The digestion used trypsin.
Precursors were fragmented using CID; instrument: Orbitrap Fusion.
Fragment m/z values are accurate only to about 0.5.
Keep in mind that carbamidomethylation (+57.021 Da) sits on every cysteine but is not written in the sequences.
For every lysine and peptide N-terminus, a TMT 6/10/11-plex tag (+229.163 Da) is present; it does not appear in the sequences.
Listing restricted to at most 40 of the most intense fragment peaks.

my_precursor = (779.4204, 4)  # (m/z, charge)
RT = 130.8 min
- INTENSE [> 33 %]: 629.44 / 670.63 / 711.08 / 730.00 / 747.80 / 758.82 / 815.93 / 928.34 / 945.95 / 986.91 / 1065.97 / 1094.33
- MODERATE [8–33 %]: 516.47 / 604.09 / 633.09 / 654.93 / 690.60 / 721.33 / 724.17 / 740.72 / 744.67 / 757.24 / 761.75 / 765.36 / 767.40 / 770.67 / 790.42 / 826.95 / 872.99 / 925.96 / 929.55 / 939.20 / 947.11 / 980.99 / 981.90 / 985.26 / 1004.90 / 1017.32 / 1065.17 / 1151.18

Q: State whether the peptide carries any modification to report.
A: Nope.

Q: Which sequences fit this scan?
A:
1. SAQLWLGPAAFINHDCKPNCK (99%)

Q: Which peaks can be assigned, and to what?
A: {"516.47": "b3", "604.09": "b10-18^2", "629.44": "b4", "633.09": "y6^2", "654.93": "y12^3", "690.60": "y7^2", "711.08": "y14^3", "730.00": "y15^3", "790.42": "b17^3", "815.93": "y9^2", "925.96": "b15^2", "945.95": "y11^2", "981.90": "y12^2", "1017.32": "y13^2", "1065.97": "y14^2", "1094.33": "y15^2"}